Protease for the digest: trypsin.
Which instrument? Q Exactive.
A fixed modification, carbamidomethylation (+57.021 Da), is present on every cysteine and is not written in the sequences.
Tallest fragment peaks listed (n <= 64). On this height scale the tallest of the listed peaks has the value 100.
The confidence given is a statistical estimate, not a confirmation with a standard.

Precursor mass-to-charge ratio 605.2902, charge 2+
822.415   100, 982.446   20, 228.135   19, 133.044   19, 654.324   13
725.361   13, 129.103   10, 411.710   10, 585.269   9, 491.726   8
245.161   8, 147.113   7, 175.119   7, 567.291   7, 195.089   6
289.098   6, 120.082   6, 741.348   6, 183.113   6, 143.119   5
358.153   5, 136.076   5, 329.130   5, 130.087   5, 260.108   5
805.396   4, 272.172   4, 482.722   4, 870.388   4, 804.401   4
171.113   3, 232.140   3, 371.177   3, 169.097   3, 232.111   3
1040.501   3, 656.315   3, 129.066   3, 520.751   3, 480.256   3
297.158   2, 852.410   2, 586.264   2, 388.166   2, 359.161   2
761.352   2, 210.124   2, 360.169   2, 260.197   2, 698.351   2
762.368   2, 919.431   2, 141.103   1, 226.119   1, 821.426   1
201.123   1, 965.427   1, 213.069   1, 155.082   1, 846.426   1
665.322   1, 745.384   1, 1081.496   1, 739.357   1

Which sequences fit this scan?
GAVCPASSTFGR (prob. 0.99)

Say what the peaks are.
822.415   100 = y8, 982.446   20 = y9, 228.135   19 = b3, 133.044   19 = C(cam) immonium, 654.324   13 = y6
725.361   13 = y7, 129.103   10 = ?, 411.710   10 = y8^2, 585.269   9 = ?, 491.726   8 = y9^2
245.161   8 = ?, 147.113   7 = ?, 175.119   7 = y1, 567.291   7 = y5, 195.089   6 = ?
289.098   6 = ?, 120.082   6 = F immonium, 741.348   6 = ?, 183.113   6 = ?, 143.119   5 = int(AV-CO)
358.153   5 = ?, 136.076   5 = ?, 329.130   5 = int(CPA), 130.087   5 = ?, 260.108   5 = int(VC)
805.396   4 = y8-NH3, 272.172   4 = ?, 482.722   4 = y9-H2O^2, 870.388   4 = ?, 804.401   4 = y8-H2O
171.113   3 = int(AV), 232.140   3 = y2, 371.177   3 = ?, 169.097   3 = int(PA), 232.111   3 = int(VC-CO)
1040.501   3 = ?, 656.315   3 = ?, 129.066   3 = b2, 520.751   3 = ?, 480.256   3 = y4
297.158   2 = ?, 852.410   2 = ?, 586.264   2 = ?, 388.166   2 = b4, 359.161   2 = ?
761.352   2 = ?, 210.124   2 = b3-H2O, 360.169   2 = a4, 260.197   2 = ?, 698.351   2 = ?
762.368   2 = ?, 919.431   2 = ?, 141.103   1 = int(PA-CO), 226.119   1 = ?, 821.426   1 = ?
201.123   1 = ?, 965.427   1 = y9-NH3, 213.069   1 = ?, 155.082   1 = ?, 846.426   1 = ?
665.322   1 = ?, 745.384   1 = ?, 1081.496   1 = ?, 739.357   1 = ?

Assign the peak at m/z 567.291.
Ion y5 is the peak at m/z 567.291: the last 5 residues (STFGR), charge 1+.

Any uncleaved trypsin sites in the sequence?
None present.